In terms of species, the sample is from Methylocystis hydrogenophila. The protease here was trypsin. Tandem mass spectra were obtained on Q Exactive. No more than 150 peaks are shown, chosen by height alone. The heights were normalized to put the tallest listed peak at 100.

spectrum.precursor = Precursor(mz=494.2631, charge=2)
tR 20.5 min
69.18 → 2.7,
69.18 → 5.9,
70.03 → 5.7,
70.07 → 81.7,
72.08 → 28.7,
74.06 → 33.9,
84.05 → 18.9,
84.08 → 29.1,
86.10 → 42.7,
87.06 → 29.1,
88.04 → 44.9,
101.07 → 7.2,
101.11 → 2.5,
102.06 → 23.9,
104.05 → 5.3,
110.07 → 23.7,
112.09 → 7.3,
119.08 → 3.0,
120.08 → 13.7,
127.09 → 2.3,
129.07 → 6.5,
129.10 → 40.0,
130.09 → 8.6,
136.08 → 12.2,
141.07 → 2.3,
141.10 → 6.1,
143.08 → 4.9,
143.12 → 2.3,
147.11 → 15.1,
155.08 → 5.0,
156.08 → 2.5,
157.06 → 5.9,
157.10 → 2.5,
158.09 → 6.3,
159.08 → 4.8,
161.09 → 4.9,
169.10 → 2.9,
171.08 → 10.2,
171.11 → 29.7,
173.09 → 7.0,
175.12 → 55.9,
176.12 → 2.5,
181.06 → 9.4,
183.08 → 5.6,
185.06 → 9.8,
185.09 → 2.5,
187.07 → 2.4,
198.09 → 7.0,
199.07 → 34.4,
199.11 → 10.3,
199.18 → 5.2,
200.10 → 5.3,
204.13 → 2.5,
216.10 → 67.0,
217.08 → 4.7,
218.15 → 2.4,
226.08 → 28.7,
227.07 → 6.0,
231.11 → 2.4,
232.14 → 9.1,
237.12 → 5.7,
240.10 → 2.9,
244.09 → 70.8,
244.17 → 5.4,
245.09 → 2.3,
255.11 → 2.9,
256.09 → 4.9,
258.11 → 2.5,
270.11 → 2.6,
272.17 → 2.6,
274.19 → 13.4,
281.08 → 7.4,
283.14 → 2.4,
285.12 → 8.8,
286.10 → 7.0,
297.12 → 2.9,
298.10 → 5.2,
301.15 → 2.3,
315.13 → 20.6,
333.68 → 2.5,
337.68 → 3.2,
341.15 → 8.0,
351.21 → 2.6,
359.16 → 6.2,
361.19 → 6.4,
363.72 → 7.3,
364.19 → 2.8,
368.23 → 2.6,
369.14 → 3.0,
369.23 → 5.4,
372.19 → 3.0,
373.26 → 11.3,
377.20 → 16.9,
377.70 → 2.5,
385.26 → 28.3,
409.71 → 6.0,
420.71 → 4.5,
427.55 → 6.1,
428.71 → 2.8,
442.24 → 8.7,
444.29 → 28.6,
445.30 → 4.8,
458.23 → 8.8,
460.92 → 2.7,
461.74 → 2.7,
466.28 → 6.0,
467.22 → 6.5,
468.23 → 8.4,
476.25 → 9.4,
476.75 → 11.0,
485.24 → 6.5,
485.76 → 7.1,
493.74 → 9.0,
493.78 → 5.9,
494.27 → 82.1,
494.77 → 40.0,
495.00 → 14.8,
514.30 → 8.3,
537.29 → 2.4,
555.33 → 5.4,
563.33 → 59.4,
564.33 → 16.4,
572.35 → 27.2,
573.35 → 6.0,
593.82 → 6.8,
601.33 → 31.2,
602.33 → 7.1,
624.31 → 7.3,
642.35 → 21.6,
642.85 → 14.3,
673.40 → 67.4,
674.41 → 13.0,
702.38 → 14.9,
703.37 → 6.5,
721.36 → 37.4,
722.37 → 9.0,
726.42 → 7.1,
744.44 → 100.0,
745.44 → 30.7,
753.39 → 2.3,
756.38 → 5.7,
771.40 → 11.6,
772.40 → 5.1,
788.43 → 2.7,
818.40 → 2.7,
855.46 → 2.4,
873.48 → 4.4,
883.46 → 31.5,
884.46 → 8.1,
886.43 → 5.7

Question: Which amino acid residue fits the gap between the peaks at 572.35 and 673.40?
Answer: The gap equals 101.05 and corresponds to threonine (T), which has a residue mass of 101.05.

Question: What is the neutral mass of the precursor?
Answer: Multiplying (m/z − 1.00728) by 2 gives a neutral mass of 986.512 Da.

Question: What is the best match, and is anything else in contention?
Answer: NEATQAVVR
Conf.: confident

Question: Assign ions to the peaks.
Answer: {"72.08": "imm. V", "74.06": "imm. T", "84.05": "imm. E-H2O", "87.06": "a1", "101.07": "imm. Q", "102.06": "imm. E", "112.09": "imm. R-NH3", "158.09": "y1-NH3", "175.12": "y1", "176.12": "y1 isotope", "216.10": "a2", "226.08": "b2-H2O", "227.07": "b2-NH3", "244.09": "b2", "245.09": "b2 isotope", "274.19": "y2", "283.14": "internal ATQ-H2O", "297.12": "b3-H2O", "298.10": "b3-NH3", "301.15": "internal ATQ", "315.13": "b3", "363.72": "y7-H2O(2+)", "373.26": "y3", "444.29": "y4", "445.30": "y4 isotope", "485.76": "precursor-NH3(2+)", "494.27": "precursor(2+)", "494.77": "precursor(2+) isotope", "555.33": "y5-NH3", "572.35": "y5", "573.35": "y5 isotope", "673.40": "y6", "726.42": "y7-H2O", "744.44": "y7", "745.44": "y7 isotope", "855.46": "y8-H2O", "873.48": "y8"}